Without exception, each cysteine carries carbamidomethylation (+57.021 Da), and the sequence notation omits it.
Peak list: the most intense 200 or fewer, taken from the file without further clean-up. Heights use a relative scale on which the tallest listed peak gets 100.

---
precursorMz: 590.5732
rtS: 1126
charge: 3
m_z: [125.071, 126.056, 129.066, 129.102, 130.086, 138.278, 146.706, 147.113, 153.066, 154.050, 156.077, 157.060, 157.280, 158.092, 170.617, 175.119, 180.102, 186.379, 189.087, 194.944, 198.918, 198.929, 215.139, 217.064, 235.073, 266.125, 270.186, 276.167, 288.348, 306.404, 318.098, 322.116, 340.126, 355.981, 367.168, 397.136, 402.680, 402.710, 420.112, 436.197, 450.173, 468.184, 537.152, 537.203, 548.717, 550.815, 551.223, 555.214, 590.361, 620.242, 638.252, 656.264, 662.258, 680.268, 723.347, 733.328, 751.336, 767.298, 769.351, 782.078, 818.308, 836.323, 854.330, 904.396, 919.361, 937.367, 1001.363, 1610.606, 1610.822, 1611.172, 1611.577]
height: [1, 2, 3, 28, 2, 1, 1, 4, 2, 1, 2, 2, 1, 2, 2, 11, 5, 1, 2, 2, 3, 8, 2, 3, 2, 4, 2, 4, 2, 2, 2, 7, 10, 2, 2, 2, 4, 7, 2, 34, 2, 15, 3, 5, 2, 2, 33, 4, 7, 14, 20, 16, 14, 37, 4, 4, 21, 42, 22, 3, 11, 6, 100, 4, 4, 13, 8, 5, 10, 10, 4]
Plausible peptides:
1. SDHQSTLM[Oxidation]SSEDCTR 0.99
PTMs: oxidation on M8 | Elemental formula: C66H108N22O31S2 | Theoretical neutral mass: 1768.6992 Da | Explained intensity: 71% | Bonds covered: 12 of 14 | Order taken from the database: S1-H3
Identified fragments: {"158.092": "y1-NH3", "175.119": "y1", "189.087": "int. ST", "215.139": "int. TL", "217.064": "int. M[Oxidation]S-H2O", "235.073": "int. M[Oxidation]S", "266.125": "int. HQ", "276.167": "y2", "322.116": "b3-H2O", "340.126": "b3", "436.197": "y3", "450.173": "b4-H2O", "468.184": "b4", "537.203": "b5-H2O", "551.223": "y4", "555.214": "b5", "638.252": "b6-H2O", "656.264": "b6", "662.258": "y5-H2O", "680.268": "y5", "751.336": "b7-H2O", "767.298": "y6", "769.351": "b7", "836.323": "y7-H2O", "854.330": "y7", "937.367": "y8-CH4SO", "1001.363": "y8"}

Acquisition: Material from Schistosoma mansoni was analysed. The sample: material: esophageal fragment; time: adult, 45 days after mouse infection. Digestion was done with trypsin.